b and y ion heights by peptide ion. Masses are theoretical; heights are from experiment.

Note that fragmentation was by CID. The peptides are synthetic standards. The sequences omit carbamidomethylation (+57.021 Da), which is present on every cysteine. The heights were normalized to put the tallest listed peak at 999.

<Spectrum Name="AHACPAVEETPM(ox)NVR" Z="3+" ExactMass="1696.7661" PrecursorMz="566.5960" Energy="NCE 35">
<MZ>175.119 209.103 269.116 274.187 280.140 304.634 316.663 354.168 367.187 388.230 418.690 431.708 440.171 483.211 496.229 533.735 535.266 537.224 545.763 608.261 629.808 632.318 655.779 707.329 709.824 712.800 733.366 745.342 762.334 836.372 862.409 965.415 991.451 1066.462</MZ>
<ab>30 50 20 20 10 100 250 200 150 40 200 60 60 280 110 999 80 110 80 140 10 669 20 250 10 40 180 20 140 110 90 80 80 70</ab>
<ion>"y1" "b2" "b5^2" "y2" "b3" "b6^2" "y5^2" "b7^2" "y6^2" "y3" "b8^2" "y7^2" "b4" "b9^2" "y8^2" "b10^2" "y4" "b5" "y9^2" "b6" "y11^2" "y5" "b12^2" "b7" "y12^2" "b13^2" "y6" "y13^2" "b14^2" "b8" "y7" "b9" "y8" "b10"</ion>
</Spectrum>

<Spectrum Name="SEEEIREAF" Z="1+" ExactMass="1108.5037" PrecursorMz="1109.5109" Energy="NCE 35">
<MZ>475.167 522.267 588.251 635.351 744.352 764.394 873.395 893.436 944.432</MZ>
<ab>70 50 60 989 430 480 380 999 400</ab>
<ion>"b4" "y4" "b5" "y5" "b6" "y6" "b7" "y7" "b8"</ion>
</Spectrum>

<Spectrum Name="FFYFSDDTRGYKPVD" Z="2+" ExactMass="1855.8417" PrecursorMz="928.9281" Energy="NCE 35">
<MZ>295.144 330.166 458.261 468.251 525.764 583.278 590.259 605.276 618.770 621.324 626.794 678.346 692.308 700.328 764.349 781.860 807.335 812.875 834.447 855.394 862.409 935.495 1023.409 1050.521 1165.548 1179.510 1236.532 1252.580 1399.649 1527.690 1562.712</MZ>
<ab>90 180 280 30 30 50 20 30 10 20 70 70 50 150 30 200 90 100 60 110 450 230 40 210 100 140 70 220 420 999 50</ab>
<ion>"b2" "y3" "y4" "y8^2" "y9^2" "y10^2" "b9^2" "b4" "b10^2" "y5" "y11^2" "y6" "b5" "y12^2" "b12^2" "y13^2" "b6" "b13^2" "y7" "y14^2" "b14^2" "y8" "b8" "y9" "y10" "b9" "b10" "y11" "y12" "b12" "y13"</ion>
</Spectrum>

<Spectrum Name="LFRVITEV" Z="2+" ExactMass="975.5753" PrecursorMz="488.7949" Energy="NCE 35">
<MZ>247.129 261.160 315.210 348.177 365.734 417.261 430.255 432.253 461.261 516.329 560.329 629.413 716.430 730.461 859.504 863.499</MZ>
<ab>90 50 10 400 30 150 999 30 80 80 70 899 150 450 549 30</ab>
<ion>"y2" "b2" "b5^2" "y3" "b6^2" "b3" "b7^2" "y7^2" "y4" "b4" "y5" "b5" "y6" "b6" "b7" "y7"</ion>
</Spectrum>

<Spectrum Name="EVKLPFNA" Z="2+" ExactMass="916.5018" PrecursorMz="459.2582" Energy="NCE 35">
<MZ>204.098 229.118 345.203 351.166 357.213 394.737 414.734 448.219 470.297 561.303 689.398 714.419</MZ>
<ab>480 250 135 115 38 19 135 999 96 192 864 77</ab>
<ion>"y2" "b2" "y6^2" "y3" "b3" "y7^2" "b7^2" "y4" "b4" "y5" "y6" "b6"</ion>
</Spectrum>

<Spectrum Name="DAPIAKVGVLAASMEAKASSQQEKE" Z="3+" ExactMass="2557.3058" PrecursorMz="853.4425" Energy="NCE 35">
<MZ>276.155 284.124 397.208 405.198 468.245 517.759 518.313 533.257 553.832 596.340 617.799 661.315 683.319 695.409 726.835 727.390 748.347 752.430 762.354 762.908 797.872 826.956 835.379 862.474 903.949 906.416 932.459 949.506 964.583 981.994 1013.536 1034.511 1035.620 1046.041 1077.565 1081.560 1105.548 1106.657 1138.102 1142.086 1186.628 1193.689 1234.591 1452.663 1453.772 1523.701 1524.809</MZ>
<ab>55 28 83 28 139 28 28 28 111 55 28 28 55 222 55 83 166 55 55 111 139 28 305 55 111 500 999 28 83 943 55 166 139 749 83 694 166 139 194 333 194 28 111 28 55 28 55</ab>
<ion>"y2" "b3" "b4" "y3" "b5" "y9^2" "b11^2" "y4" "b12^2" "b6" "y11^2" "y5" "y12^2" "b7" "y13^2" "b15^2" "y6" "b8" "y14^2" "b16^2" "y15^2" "b17^2" "y7" "b18^2" "y17^2" "y8" "y18^2" "b20^2" "b10" "y19^2" "b21^2" "y9" "b11" "y20^2" "b22^2" "y21^2" "y10" "b12" "y22^2" "b23^2" "y23^2" "b13" "y11" "y13" "b15" "y14" "b16"</ion>
</Spectrum>